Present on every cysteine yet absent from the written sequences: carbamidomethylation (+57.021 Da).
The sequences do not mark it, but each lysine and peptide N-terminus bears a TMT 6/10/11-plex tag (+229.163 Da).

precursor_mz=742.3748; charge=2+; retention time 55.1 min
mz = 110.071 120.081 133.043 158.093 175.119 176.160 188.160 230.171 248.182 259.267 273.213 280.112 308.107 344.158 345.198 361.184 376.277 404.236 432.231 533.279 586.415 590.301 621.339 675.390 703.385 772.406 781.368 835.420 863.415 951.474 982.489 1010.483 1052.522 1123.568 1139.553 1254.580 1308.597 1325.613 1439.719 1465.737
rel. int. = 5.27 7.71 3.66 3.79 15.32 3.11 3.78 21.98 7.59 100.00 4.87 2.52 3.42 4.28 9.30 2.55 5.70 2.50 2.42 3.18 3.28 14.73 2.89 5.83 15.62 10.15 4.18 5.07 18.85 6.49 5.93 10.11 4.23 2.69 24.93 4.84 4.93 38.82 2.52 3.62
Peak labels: {"1139.553": "y10", "230.171": "whole tag", "863.415": "b6", "703.385": "b5", "175.119": "y1", "590.301": "b4", "1010.483": "b7", "345.198": "b1", "120.081": "imm F", "951.474": "y8", "982.489": "a7", "675.390": "a5", "835.420": "a6", "344.158": "y3-NH3", "1052.522": "y9", "781.368": "y6", "158.093": "y1-NH3", "133.043": "imm C(cam)", "533.279": "b3", "621.339": "y5", "1123.568": "b8", "361.184": "y3", "404.236": "a2", "432.231": "b2"}
Candidates, best first: {"DSTGICFIGER": "very high, 99%"}
Error: +0.7 ppm | Bond coverage: 9 of 10 | Protein: tRNA-specific 2-thiouridylase MnmA (mnmA, O35020) | Position in protein: 195-205 | Order taken from the database: G9-E10

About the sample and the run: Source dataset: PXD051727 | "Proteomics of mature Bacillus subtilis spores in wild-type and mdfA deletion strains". Material from Bacillus subtilis PY79 was analysed. Experimental condition: strain: PY79; material: mature spores; extract: high pH reversed-phase peptide fraction; fraction: 3. The digesting enzyme was trypsin. The mass spectrometer used for acquisition was Orbitrap Fusion.